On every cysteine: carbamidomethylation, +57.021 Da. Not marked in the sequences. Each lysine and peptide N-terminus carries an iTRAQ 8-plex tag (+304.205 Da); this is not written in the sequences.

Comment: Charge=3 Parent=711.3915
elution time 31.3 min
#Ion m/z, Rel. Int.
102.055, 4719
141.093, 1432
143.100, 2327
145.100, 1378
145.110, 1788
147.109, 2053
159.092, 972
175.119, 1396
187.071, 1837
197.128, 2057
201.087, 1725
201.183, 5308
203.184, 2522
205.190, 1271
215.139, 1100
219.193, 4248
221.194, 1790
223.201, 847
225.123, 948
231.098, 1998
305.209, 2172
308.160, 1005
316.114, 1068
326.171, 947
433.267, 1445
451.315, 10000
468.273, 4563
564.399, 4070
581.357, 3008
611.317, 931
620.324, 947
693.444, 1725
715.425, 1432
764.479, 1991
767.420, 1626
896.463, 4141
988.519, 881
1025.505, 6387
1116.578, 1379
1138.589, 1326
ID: YLEGEELTEAEIK
Assignment confidence: confident
Formula: C81[13C]14H154N20[15N]2O32 | Matched intensity: 60% | Cleavages seen: 10 of 12 | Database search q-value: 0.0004 | Residues whose order the peaks leave open: E3-G4, T8-E9
What each peak is: y1+ (451.315) | y2+ (564.399) | y3+ (693.444) | y4+ (764.479) | b1+ (468.273) | b2+ (581.357) | b4+ (767.420) | b5+ (896.463) | b6+ (1025.505) | b7+ (1138.589) | int EG (187.071) | int LT-H2O (197.128) | int EA (201.087) | int LT (215.139) | int TE (231.098) | int EGE (316.114) | imm. E (102.055) | intact tag (305.209)

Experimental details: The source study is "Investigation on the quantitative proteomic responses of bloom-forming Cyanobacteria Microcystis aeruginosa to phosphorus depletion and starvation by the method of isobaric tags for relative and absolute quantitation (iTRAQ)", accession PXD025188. Organism(s): Microcystis aeruginosa. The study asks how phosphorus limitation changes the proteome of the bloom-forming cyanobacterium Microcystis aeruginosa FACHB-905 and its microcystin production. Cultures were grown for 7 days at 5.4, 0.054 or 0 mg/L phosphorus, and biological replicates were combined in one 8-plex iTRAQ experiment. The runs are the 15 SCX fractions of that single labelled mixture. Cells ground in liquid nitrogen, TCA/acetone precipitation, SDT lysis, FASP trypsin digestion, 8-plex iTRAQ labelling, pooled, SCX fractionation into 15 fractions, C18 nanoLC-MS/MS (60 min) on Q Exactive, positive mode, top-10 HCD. Conditions of this sample: strain: FACHB-905; material: cells; medium: BG-11 with varied phosphorus; time: 7 days; mixed conditions: phosphorus 5.4 mg/L (2 replicates), 0.054 mg/L (3 replicates), 0 mg/L (3 replicates); fraction: SCX fraction 5. The proteins underwent trypsin digestion. Fragmentation by HCD; spectra measured on Q Exactive HF.